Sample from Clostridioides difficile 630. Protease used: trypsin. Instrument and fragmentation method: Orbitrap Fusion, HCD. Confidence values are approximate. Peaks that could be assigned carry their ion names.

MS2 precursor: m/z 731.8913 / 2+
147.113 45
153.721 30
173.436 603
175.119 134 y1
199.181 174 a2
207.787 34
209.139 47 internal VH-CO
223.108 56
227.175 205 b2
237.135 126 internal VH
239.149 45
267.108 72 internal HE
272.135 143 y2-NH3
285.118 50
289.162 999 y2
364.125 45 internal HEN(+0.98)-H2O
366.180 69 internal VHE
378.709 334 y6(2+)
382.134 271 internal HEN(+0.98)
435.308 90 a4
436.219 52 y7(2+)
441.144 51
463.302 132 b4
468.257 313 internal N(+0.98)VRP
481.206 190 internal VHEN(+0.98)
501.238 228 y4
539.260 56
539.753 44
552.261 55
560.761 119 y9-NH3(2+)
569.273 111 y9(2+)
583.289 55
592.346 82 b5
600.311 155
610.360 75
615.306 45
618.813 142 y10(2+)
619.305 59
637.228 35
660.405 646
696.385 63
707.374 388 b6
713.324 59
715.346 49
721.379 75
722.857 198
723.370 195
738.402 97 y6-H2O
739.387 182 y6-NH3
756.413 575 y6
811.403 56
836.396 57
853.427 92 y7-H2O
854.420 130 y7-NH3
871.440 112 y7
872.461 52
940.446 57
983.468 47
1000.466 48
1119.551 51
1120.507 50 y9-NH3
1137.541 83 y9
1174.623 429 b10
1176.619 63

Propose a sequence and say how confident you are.
LIVHEN(+0.98)VRPDNR [99%]

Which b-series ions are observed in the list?
b2, b4, b5, b6 and b10.

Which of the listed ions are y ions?
y1, y2, y4, y6, y7, y9 and y10.

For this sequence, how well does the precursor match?
That is an error of -0.5 ppm, since the calculated m/z is 731.8917.